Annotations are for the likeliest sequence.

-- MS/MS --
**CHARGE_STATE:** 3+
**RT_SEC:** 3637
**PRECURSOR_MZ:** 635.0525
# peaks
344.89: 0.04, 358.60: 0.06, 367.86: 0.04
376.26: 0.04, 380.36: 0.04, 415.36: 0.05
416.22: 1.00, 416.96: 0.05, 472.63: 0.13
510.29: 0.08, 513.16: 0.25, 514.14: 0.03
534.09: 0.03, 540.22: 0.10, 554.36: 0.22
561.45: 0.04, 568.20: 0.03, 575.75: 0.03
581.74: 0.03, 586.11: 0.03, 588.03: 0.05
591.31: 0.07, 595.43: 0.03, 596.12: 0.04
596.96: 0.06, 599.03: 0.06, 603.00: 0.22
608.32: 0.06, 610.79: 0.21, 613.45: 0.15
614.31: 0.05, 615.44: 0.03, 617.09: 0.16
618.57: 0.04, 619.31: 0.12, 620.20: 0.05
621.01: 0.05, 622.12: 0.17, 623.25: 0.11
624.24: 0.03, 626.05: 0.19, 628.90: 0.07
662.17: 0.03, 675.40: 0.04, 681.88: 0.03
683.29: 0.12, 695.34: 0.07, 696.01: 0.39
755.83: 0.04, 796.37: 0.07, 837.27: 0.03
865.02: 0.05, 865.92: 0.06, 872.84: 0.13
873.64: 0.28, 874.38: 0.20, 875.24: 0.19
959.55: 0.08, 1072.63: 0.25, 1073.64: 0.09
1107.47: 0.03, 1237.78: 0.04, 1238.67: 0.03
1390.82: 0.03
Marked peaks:
m/z 416.22: y3
m/z 513.16: y4
m/z 683.29: y5
m/z 796.37: y6
m/z 959.55: y7
m/z 1072.63: y8
m/z 472.63: b4^2
m/z 1107.47: b5
m/z 554.36: b5^2
m/z 610.79: b6^2
m/z 1390.82: b7
m/z 696.01: b7^2
m/z 865.02: b10^2
m/z 514.14: y4 M+1
m/z 1073.64: y8 M+1
First choice: [+229.1629]-K[+229.1629]EDLYLK[+42.0106]PIQR - confident, 99%
Modifications: a TMT 6/10/11-plex tag on the N-terminus, a TMT 6/10/11-plex tag on K1 and acetylation on K7
Monoisotopic mass: 1902.1344 Da
Matched intensity: 45%
Backbone bonds with an ion: 7 of 10
Source protein: Elongation factor 2 (EEF2, P13639)
Location: 439-449
Organism: Homo sapiens

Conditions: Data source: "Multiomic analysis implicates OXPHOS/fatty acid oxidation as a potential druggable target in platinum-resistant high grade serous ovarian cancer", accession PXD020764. Source organism: Homo sapiens. Paired high grade serous ovarian cancer cell lines taken from three patients before and after acquiring platinum resistance were treated with carboplatin (8 and 24 hours) or vehicle, in biological triplicate, and profiled by multiomics to find pathways linked to resistance. These runs are the acetylome of the cell lines, multiplexed as six TMT-10plex groups, each with a pooled bridge channel. Sample details: material: cells; health: high grade serous ovarian cancer; extract: acetyl-lysine peptide enrichment (acetylome); multiplexed conditions: cell line pairs (platinum-sensitive and resistant), carboplatin 8 h, 24 h or vehicle, plus bridge channel. The proteins underwent trypsin digestion. The instrument in this experiment was Orbitrap Fusion; ions were fragmented by CID. MS2 resolution: low (0.5 m/z tolerance).